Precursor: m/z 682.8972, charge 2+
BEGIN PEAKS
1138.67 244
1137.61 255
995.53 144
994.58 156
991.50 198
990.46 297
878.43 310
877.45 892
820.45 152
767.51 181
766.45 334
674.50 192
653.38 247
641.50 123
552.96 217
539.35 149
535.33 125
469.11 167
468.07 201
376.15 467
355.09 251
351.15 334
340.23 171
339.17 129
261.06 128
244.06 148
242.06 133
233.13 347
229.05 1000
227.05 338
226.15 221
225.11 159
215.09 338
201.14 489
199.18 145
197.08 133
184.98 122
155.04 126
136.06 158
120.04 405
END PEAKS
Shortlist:
#1 ELQDLLNSILAK[Label:13C(6)15N(2)], probability 99%
Mods: a heavy SILAC label on K12 | Formula: C54[13C]6H105N13[15N]2O20 | Bond coverage: 7 of 11 | Protein: Kelch repeat-containing protein 3 (KEL3, Q08979) | Position in protein: 394-405 | Organism: Saccharomyces cerevisiae
Labelled peaks:
BEGIN PEAKS
1138.67 244 = unknown
1137.61 255 = unknown
995.53 144 = unknown
994.58 156 = y9
991.50 198 = unknown
990.46 297 = unknown
878.43 310 = unknown
877.45 892 = unknown
820.45 152 = unknown
767.51 181 = y7 M+1
766.45 334 = y7
674.50 192 = unknown
653.38 247 = y6
641.50 123 = unknown
552.96 217 = y10-H2O++
539.35 149 = y5
535.33 125 = unknown
469.11 167 = unknown
468.07 201 = b4-H2O
376.15 467 = unknown
355.09 251 = unknown
351.15 334 = unknown
340.23 171 = unknown
339.17 129 = y3
261.06 128 = unknown
244.06 148 = unknown
242.06 133 = unknown
233.13 347 = unknown
229.05 1000 = unknown
227.05 338 = unknown
226.15 221 = y2
225.11 159 = b2-H2O
215.09 338 = a2
201.14 489 = unknown
199.18 145 = unknown
197.08 133 = unknown
184.98 122 = unknown
155.04 126 = y1
136.06 158 = unknown
120.04 405 = unknown
END PEAKS

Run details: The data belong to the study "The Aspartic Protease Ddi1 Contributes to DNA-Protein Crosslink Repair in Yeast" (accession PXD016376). Sample source (organism): Saccharomyces cerevisiae. Recorded for this sample: material: chromatin fraction. The digesting enzyme was trypsin. Fragmentation by HCD; spectra measured on Orbitrap Fusion. MS2 resolution: low (0.5 m/z tolerance).